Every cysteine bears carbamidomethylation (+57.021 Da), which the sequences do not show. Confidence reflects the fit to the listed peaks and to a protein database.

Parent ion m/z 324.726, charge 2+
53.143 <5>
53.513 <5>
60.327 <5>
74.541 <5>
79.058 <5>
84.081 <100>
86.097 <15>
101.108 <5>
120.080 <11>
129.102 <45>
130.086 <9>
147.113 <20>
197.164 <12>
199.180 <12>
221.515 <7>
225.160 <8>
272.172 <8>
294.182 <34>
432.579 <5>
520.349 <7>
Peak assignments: none made
Best hit: no peptide assigned
Measured neutral mass: 647.437 Da

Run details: The study's record names Streptococcus pneumoniae TIGR4 and Streptococcus pneumoniae D39. Digestion of the proteins employed trypsin. Which instrument? Q Exactive HF.